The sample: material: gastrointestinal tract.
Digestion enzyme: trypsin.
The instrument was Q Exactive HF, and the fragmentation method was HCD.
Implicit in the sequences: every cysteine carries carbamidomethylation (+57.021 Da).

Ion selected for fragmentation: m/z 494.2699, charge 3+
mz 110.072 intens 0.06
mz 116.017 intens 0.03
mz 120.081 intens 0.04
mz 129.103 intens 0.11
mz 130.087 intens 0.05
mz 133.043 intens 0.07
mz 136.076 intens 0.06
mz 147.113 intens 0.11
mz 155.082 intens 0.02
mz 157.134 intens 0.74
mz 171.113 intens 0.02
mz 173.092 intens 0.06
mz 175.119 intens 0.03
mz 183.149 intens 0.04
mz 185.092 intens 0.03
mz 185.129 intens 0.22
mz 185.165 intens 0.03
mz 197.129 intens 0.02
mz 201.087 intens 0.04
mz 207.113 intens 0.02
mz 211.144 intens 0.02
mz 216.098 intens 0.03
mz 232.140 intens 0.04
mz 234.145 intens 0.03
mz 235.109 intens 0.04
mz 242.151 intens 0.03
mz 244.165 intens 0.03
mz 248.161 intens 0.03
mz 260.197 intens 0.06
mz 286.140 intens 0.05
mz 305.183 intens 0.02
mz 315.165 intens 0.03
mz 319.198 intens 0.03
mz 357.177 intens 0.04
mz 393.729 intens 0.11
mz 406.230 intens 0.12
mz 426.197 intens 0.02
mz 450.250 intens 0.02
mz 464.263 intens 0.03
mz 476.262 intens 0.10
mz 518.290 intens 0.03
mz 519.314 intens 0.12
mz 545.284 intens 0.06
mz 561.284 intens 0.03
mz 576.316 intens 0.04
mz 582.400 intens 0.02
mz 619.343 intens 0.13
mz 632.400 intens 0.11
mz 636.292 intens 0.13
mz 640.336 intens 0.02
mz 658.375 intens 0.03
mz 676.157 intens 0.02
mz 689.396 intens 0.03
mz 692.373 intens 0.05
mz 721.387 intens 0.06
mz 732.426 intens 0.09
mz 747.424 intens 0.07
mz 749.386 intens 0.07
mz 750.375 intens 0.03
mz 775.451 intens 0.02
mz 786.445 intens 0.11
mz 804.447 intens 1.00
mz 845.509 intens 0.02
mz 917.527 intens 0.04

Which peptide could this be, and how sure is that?
RGYVCIITNVASK
How sure: 0.99
Next best: none found

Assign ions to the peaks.
129.10 -> y1-H2O; 130.09 -> y1-NH3; 133.04 -> C(cam) immonium; 136.08 -> Y immonium; 147.11 -> y1; 234.15 -> y2; 305.18 -> y3; 476.26 -> b4; 518.29 -> y5; 619.34 -> y6; 636.29 -> b5; 732.43 -> y7; 845.51 -> y8

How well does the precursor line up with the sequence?
By calculation the m/z is 494.2695, which means an error of +0.7 ppm.

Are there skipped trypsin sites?
Yes, 1: after R1.